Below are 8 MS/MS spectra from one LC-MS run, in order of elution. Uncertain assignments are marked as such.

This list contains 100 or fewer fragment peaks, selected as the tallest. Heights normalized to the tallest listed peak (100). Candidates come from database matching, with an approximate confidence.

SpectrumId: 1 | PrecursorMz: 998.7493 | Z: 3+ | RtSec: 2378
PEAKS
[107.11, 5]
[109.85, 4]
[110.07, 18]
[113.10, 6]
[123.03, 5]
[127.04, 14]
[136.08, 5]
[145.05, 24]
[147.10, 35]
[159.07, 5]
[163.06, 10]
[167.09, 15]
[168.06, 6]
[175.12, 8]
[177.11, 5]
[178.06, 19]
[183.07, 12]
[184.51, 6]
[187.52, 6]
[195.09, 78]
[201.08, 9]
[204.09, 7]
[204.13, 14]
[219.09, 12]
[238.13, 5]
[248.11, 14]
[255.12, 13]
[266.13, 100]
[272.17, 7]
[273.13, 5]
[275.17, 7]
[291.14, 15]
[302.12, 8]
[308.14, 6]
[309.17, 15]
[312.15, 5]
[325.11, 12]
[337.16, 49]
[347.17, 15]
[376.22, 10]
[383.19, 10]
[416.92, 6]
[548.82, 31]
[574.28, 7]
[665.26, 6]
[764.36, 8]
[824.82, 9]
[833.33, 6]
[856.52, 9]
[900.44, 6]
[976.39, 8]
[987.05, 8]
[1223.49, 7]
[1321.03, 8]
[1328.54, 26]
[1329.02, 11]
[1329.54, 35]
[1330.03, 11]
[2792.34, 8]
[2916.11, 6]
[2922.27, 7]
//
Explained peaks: y2 +GK = 204.13, y3 +A = 275.17, y4 +T = 376.22, y22++ = 1223.49, y24++ +PN = 1329.02, b2 +GH = 195.09, b3 +A = 266.13, b4 +A = 337.16, b15++ = 833.33, y6-H2O = 574.28, b3-H2O = 248.11, b15-NH3++ = 824.82, a2 = 167.09, a3 = 238.13, a4 = 309.17, imm. H = 110.07, imm. Y = 136.08
Candidate: GHAAPNN[Deamidated]GEYHYHSEPGMGC[Carbamidomethyl]AYTDTAGK with an M+1 precursor (0.85)
Cleavages seen: 8 of 27

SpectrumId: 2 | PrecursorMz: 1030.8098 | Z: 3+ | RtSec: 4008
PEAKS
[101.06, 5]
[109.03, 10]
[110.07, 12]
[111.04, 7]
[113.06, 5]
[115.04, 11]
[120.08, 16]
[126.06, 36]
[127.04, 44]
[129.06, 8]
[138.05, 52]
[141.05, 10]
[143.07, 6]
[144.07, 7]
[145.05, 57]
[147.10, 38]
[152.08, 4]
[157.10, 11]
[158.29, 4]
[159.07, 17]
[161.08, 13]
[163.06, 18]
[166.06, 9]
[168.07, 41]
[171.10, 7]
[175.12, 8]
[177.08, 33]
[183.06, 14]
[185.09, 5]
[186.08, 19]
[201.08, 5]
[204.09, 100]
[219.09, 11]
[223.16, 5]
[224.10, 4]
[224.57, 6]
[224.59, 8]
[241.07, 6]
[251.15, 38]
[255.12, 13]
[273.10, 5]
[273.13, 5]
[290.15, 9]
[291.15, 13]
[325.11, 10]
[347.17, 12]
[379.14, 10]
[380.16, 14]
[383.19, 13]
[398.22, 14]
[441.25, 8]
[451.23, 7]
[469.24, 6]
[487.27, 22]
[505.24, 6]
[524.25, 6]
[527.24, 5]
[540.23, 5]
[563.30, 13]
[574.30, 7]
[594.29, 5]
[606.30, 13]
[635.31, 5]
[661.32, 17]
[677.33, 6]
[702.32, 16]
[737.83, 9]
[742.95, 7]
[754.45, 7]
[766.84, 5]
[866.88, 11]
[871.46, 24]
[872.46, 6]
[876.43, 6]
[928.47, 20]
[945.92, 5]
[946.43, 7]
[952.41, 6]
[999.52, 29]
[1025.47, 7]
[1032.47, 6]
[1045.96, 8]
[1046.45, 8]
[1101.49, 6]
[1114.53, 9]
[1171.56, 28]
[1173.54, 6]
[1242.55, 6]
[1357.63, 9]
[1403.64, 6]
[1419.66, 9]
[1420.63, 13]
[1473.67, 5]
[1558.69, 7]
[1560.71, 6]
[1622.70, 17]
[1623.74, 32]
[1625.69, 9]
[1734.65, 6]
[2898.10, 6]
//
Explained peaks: y1 +R = 175.12, y5 = 487.27, y6 +S = 574.30, y7 +S = 661.32, y9 +PL = 871.46, y10 +G = 928.47, y11 +A = 999.52, y12 +D = 1114.53, y13 +G = 1171.56, y14 +W = 1357.63, y16 +SN = 1558.69, y26++ = 1242.55, b2 +SP = 185.09, b6 = 469.24, b7 +H = 606.30, b8 +A = 677.33, b10 +QA = 876.43, b13++ +SSH = 594.29, b15 +TD = 1403.64, b15++ = 702.32, b16++ +A = 737.83, b19++ +GSN = 866.88, b22++ +WGD = 1045.96, b3-H2O = 224.10, b6-H2O = 451.23, b11-NH3 = 946.43, b12-H2O = 1032.47, b24-NH3++ = 1101.49, a2 = 157.10, imm. H = 110.07
Candidate: SPGGGLHAQASSHTDAGSNWGDAGPLSSPGGTR with an M+1 precursor (0.99)
Cleavages seen: 19 of 32

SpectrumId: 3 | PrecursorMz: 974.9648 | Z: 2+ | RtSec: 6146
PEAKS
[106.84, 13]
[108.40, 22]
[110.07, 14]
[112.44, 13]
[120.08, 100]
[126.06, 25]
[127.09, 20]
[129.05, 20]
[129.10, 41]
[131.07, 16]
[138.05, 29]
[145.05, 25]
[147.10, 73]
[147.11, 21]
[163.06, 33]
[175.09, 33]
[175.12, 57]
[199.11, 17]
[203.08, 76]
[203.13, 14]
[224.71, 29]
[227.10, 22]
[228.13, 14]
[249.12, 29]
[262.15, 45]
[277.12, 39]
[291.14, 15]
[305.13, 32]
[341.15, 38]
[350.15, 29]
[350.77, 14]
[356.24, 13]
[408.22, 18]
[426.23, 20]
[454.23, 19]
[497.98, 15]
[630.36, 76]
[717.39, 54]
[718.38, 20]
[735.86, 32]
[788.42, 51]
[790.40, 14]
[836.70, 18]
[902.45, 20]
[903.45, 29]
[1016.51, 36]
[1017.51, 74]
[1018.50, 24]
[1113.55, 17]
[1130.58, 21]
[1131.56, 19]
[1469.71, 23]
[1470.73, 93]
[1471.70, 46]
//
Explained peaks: y1 +R = 175.12, y2 +S = 262.15, y6 = 630.36, y7 +S = 717.39, y8 +A = 788.42, y9 +N[Deamidated] = 903.45, y11 +LN = 1130.58, y14++ +PEN = 735.86, b2 +AM = 203.08, b3 +F = 350.15, y11-NH3 = 1113.55, a2 = 175.09, internal EP-CO = 199.11, internal EP = 227.10, internal NL = 228.13, internal FE-CO = 249.12, internal FE = 277.12, internal PEN = 341.15, internal PENL = 454.23, imm. F = 120.08
Candidate: AMFEPENLNN[Deamidated]ASPATVSR (0.80) / AMFEPENLN[Deamidated]NASPATVSR (0.05)

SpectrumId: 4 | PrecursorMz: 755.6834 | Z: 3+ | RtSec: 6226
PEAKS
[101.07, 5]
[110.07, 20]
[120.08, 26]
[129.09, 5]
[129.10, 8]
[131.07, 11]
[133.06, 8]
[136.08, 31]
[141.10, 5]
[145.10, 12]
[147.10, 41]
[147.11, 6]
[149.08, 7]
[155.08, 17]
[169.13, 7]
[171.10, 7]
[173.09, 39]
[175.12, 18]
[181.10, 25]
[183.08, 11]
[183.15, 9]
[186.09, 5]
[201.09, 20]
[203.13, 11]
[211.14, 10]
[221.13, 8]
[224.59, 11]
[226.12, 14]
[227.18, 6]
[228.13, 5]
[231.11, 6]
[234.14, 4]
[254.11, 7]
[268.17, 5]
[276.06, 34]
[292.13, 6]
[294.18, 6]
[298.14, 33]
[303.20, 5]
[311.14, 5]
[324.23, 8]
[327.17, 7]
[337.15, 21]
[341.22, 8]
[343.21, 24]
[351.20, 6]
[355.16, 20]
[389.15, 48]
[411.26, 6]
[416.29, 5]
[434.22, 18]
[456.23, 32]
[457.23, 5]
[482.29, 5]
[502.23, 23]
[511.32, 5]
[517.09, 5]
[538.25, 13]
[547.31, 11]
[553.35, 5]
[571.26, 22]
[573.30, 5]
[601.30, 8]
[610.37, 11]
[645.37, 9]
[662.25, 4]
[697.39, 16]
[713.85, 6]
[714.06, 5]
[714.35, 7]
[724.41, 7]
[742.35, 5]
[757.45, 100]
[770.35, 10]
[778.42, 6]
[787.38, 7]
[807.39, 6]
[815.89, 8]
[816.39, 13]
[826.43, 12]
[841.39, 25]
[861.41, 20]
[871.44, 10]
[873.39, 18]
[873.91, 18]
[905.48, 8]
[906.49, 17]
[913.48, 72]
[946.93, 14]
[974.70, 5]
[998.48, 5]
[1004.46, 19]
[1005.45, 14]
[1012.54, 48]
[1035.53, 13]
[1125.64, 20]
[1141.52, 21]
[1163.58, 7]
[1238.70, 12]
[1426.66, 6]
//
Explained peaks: y1 +R = 175.12, y4 +GHS = 456.23, y5 +N[Deamidated] = 571.26, y7 +AQ = 770.35, y8 +A = 841.39, y9 +Y = 1004.46, y10 +H = 1141.52, y13 +TAL = 1426.66, y13++ = 713.85, y14++ +F = 787.38, y15++ +G = 815.89, y16++ +D = 873.39, y17++ +F = 946.93, b2 +EA = 201.09, y15-NH3++ = 807.39, b2-H2O = 183.08, b3-H2O = 254.11, b4-H2O = 355.16, b5-H2O = 502.23, a2 = 173.09, imm. Q = 101.07, imm. H = 110.07, imm. F = 120.08, imm. Y = 136.08, y13++ M+1 = 714.35
Candidate: EAATFDGFTALHYAAQN[Deamidated]GHSR (0.90) / EAATFDGFTALHYAAQ[Deamidated]NGHSR (0.05)
Cleavages seen: 13 of 20

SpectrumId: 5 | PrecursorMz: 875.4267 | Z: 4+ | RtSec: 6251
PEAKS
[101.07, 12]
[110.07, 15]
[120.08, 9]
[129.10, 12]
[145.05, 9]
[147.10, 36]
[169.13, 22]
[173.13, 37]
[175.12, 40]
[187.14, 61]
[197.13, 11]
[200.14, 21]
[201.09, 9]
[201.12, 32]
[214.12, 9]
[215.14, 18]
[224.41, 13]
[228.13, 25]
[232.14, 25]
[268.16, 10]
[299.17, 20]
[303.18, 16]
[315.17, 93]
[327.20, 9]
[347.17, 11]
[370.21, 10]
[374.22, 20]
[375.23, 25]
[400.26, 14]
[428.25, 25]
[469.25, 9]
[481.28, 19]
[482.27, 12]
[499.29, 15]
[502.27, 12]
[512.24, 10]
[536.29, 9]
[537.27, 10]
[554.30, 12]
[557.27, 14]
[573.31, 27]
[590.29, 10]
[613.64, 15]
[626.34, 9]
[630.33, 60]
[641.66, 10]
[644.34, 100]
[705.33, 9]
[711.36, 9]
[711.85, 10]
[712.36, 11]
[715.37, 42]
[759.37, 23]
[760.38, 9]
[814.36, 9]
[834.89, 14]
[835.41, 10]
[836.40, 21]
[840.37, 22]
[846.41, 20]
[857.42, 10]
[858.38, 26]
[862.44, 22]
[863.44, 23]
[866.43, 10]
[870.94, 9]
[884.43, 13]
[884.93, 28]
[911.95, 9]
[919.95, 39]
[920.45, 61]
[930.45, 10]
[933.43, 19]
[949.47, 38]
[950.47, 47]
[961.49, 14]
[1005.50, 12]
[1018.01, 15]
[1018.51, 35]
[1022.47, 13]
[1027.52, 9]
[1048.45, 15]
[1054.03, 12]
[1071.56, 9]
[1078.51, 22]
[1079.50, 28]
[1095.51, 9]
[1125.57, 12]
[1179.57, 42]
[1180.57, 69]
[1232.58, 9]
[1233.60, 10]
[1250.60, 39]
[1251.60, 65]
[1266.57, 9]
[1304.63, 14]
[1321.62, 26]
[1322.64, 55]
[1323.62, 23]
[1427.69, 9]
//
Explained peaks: y1 +R = 175.12, y2 +G = 232.14, y3 +A = 303.18, y4 +A = 374.22, y5 +Q = 502.27, y6 +A = 573.31, y7 +G = 630.33, y8 +E = 759.37, y9 +S = 846.41, y10 +S = 933.43, y11 +D = 1048.45, b2 +TL = 215.14, b13++ = 644.34, b18++ = 884.93, b18+++ = 590.29, b21++ +DVA = 1027.52, b23++ +PV = 1125.57, b2-H2O = 197.13, b21-H2O++ = 1018.51, a2 = 187.14, internal VAP = 268.16, internal PVAED = 512.24, imm. Q = 101.07, imm. H = 110.07, imm. F = 120.08
Candidate: TLPPLAGHPFGAQSGQ[Deamidated]HADVAPVAEDSSEGAQAAGR with an M+1 precursor (0.45) / TLPPLAGHPFGAQ[Deamidated]SGQHADVAPVAEDSSEGAQAAGR with an M+1 precursor (0.35)

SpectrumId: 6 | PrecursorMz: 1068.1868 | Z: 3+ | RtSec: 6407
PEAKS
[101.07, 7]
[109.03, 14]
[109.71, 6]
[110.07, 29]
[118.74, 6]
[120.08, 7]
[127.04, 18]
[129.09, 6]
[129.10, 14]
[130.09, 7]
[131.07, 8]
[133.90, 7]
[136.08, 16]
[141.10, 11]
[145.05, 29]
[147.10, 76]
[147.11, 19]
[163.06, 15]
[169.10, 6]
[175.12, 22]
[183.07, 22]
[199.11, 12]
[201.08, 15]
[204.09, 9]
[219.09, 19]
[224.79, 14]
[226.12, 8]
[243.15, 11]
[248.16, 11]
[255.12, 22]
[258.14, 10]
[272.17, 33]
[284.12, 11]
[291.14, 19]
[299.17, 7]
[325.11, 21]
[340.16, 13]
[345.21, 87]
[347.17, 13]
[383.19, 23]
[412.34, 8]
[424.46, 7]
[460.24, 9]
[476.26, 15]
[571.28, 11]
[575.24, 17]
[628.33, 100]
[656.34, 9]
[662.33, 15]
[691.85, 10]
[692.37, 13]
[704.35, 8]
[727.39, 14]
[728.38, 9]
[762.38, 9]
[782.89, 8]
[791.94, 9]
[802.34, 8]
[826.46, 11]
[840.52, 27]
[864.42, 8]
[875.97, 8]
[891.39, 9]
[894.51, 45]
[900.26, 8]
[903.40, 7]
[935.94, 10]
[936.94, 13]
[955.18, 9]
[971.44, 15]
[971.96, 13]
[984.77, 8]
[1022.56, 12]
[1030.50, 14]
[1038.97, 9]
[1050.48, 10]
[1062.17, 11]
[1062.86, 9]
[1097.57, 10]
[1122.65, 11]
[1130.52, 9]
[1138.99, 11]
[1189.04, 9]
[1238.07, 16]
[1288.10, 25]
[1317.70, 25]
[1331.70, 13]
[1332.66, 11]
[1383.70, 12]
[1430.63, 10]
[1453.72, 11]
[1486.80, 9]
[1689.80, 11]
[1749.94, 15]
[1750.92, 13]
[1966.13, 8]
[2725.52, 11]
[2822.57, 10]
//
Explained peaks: y1 +K = 147.11, y2 +T = 248.16, y3 +P = 345.21, y4 +D = 460.24, y6 +PA = 628.33, y7 +V = 727.39, y8 +V = 826.46, y11 +GDV = 1097.57, y13 +AY = 1331.70, b5 = 476.26, b7 +GE = 662.33, b10 +GGD = 891.39, b20++ = 935.94, b21++ +A = 971.44, b24++ +YGD = 1138.99, b26++ +VV = 1238.07, y1-H2O = 129.10, y1-NH3 = 130.09, y10-H2O = 1022.56, y16-H2O++ = 782.89, b6-H2O++ = 258.14, b24-NH3++ = 1130.52, parent-NH3+++ = 1062.17, internal PGA = 226.12, internal PAD = 284.12, internal VPAD = 383.19, imm. Q = 101.07, imm. H = 110.07, imm. Y = 136.08
Candidate: LPGAHGEGGDTELQLGSGGHAYGDVVVPADPTK with an M+1 precursor (0.80) / LPGAHGEGGDTELQ[Deamidated]LGSGGHAYGDVVVPADPTK (0.10)

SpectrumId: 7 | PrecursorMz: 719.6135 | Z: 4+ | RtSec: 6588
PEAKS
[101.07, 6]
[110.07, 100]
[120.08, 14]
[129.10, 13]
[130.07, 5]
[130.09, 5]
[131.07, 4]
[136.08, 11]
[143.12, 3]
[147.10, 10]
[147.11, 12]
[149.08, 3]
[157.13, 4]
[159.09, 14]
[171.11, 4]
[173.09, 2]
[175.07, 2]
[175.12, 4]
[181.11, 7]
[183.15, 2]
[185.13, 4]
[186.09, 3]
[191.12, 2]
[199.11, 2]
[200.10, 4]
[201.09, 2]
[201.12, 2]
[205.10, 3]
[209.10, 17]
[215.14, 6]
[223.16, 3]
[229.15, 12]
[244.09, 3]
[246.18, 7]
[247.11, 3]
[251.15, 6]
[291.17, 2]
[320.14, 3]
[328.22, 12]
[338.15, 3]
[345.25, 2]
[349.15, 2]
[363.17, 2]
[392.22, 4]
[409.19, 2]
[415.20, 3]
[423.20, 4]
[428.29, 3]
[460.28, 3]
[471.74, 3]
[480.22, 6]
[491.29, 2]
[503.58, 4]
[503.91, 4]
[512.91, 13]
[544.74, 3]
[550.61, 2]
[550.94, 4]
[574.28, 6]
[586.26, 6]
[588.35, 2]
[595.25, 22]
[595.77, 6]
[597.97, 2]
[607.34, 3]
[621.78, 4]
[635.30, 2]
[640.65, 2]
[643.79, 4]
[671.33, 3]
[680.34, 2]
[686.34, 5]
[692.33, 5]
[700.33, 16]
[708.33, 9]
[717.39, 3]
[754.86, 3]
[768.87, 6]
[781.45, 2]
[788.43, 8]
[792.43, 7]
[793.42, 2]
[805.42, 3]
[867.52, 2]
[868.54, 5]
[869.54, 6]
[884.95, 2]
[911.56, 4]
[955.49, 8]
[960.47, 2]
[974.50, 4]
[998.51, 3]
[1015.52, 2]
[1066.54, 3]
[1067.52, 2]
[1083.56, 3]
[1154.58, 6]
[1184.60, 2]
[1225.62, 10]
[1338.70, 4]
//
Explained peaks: y1 +K = 147.11, y2 +V = 246.18, y3 +V = 345.25, y4 +D = 460.28, y5 +F = 607.34, y7 +GQ = 792.43, y8 +Y = 955.49, y9 +Q = 1083.56, y10 +A = 1154.58, y11 +A = 1225.62, y12 +I = 1338.70, y18++ = 1015.52, b2 +HA = 209.10, b3 +E = 338.15, b4 +A = 409.19, b4++ = 205.10, b5 +A = 480.22, b7 +DL = 708.33, b8++ +H = 423.20, b10++ +NE = 544.74, b12++ +TP = 643.79, b13++ +L = 700.33, b14++ +H = 768.87, b14+++ = 512.91, b15+++ +I = 550.61, b16+++ +A = 574.28, b17+++ +A = 597.97, b18++ +Q = 960.47, b18+++ = 640.65, y1-H2O = 129.10, y1-NH3 = 130.09, y2-NH3 = 229.15, y3-NH3 = 328.22, y6-H2O = 717.39, b3-H2O = 320.14, b11-H2O++ = 586.26, a2 = 181.11, a7 = 680.34, internal IA-CO = 157.13, internal TP-CO = 171.11, internal AE-CO = 173.09, internal IA = 185.13, internal GQ = 186.09, internal TP = 199.11, internal AQ = 200.10, internal AE = 201.09, internal LH-CO = 223.16, internal NE = 244.09, internal LH = 251.15, internal QYG = 349.15, internal AQY = 363.17, imm. Q = 101.07, imm. H = 110.07, imm. F = 120.08, imm. Y = 136.08, b15+++ M+1 = 550.94
Candidate: HAEAADLHNETPLHIAAQYGQFDVVK with an M+1 precursor (0.99)
Cleavages seen: 20 of 25

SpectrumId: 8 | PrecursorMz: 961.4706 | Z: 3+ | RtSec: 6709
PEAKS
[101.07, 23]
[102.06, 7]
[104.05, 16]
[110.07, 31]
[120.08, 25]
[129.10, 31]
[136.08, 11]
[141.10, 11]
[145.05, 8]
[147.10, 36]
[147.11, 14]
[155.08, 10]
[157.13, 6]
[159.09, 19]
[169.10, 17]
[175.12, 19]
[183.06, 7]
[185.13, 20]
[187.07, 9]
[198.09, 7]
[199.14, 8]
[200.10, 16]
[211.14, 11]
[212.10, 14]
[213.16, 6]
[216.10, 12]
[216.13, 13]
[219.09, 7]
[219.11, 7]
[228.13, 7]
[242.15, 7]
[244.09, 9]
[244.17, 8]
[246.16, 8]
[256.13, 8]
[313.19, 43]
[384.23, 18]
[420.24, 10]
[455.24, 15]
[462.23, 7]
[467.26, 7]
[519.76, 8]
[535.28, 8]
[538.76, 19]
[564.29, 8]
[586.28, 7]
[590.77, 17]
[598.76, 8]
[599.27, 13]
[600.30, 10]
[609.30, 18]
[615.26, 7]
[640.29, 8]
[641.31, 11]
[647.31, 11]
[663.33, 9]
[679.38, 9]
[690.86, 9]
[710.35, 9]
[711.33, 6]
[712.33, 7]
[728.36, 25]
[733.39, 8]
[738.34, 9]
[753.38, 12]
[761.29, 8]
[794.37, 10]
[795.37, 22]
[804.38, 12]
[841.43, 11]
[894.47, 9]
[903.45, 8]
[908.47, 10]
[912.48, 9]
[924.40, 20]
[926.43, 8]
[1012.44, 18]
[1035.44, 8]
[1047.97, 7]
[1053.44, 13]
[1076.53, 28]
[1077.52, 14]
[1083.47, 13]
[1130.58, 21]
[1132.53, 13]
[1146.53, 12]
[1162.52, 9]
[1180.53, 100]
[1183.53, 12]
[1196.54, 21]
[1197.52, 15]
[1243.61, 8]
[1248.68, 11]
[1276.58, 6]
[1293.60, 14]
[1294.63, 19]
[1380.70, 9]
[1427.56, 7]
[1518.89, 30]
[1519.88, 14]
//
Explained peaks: y1 +K = 147.11, y4 +TAT = 420.24, y5 +D = 535.28, y6 +Q = 663.33, y7 +M = 794.37, y9 +SM = 1012.44, y10 +A = 1083.47, y11 +P = 1180.53, y11++ = 590.77, y12 +L = 1293.60, y12++ = 647.31, y16++ = 804.38, y22++ = 1077.52, b2 +IA = 185.13, b3 +Q = 313.19, b4 +A = 384.23, b6 +TD = 600.30, b8 +GA = 728.36, b9 +L = 841.43, b10 +A = 912.48, y1-H2O = 129.10, y11-H2O = 1162.52, y12-NH3 = 1276.58, y24-H2O++ = 1132.53, b5-H2O = 467.26, b7-NH3 = 640.29, b8-H2O = 710.35, b8-NH3 = 711.33, b10-H2O = 894.47, a2 = 157.13, internal ASG-H2O = 198.09, internal ASG = 216.10, internal GAL = 242.15, internal DGA = 244.09, internal PAS = 256.13, imm. Q = 101.07, imm. M = 104.05, b8-NH3 M+1 = 712.33
Candidate: IAQATDGALASGAM[Oxidation]GTGVLPASMMQDTATK with an M+1 precursor (0.99)
Cleavages seen: 17 of 29

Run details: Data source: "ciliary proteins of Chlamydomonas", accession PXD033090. The analysed material came from Chlamydomonas reinhardtii. Sample conditions: strain: 21gr (CC-1690, mt+); genotype: wild type; material: cilia. The sample was digested using trypsin. Acquisition details: instrument Q Exactive HF, fragmentation HCD.